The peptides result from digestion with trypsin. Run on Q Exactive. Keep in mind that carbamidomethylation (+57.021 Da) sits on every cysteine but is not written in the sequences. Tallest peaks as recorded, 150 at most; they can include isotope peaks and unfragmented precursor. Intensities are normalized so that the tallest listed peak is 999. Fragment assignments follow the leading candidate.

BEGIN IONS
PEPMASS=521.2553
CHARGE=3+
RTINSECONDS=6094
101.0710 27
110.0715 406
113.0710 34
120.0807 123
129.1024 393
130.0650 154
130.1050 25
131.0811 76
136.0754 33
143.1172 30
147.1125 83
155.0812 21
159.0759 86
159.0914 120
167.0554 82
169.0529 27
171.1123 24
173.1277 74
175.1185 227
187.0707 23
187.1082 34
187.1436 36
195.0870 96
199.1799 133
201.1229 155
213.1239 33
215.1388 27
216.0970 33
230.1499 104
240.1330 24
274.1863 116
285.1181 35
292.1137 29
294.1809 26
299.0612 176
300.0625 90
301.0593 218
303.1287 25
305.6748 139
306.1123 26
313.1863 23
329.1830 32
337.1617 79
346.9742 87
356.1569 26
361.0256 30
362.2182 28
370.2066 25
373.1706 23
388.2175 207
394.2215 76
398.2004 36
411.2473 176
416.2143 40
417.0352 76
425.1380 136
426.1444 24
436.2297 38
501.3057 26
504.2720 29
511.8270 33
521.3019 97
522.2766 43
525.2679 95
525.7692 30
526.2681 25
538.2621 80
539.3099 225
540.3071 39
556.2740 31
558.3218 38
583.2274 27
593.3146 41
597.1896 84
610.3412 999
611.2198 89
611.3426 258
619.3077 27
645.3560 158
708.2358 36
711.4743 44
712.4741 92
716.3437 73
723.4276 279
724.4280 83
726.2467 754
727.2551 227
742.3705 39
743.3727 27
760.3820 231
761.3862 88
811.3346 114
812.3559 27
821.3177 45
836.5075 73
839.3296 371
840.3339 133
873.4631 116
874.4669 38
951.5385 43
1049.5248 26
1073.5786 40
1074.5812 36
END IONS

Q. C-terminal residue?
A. Residue: arginine (R).

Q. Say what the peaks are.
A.
* 175.1185 = y1 +R
* 274.1863 = y2 +V
* 411.2473 = y3 +H
* 539.3099 = y4 +Q
* 610.3412 = y5 +A
* 305.6748 = y5++
* 723.4276 = y6 +I
* 362.2182 = y6++
* 836.5075 = y7 +L
* 951.5385 = y8 +D
* 195.0870 = b2 +HG
* 425.1380 = b4 +DD
* 611.2198 = b5 +W
* 306.1123 = b5++
* 726.2467 = b6 +D
* 839.3296 = b7 +L
* 394.2215 = y3-NH3
* 593.3146 = y5-NH3
* 708.2358 = b6-H2O
* 821.3177 = b7-H2O
* 583.2274 = a5
* 811.3346 = a7
* 313.1863 = int. IAQ
* 337.1617 = int. AQH
* 436.2297 = int. AQHV
* 101.0710 = imm(Q)
* 110.0715 = imm(H)
* 159.0914 = imm(W)
* 426.1444 = b4 isotope
* 611.3426 = y5 isotope
* 724.4280 = y6 isotope
* 727.2551 = b6 isotope
* 840.3339 = b7 isotope

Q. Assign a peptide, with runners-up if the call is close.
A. HGDDWDLIAQHVR
Reliability: high, 99%
Other possibilities: none close

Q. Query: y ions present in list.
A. y1, y2, y3, y4, y5, y6, y7 and y8.

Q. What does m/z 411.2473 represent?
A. What appears at m/z 411.2473 is y3, namely the last 3 residues (HVR), charge 1+.

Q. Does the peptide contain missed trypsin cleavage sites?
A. None were missed.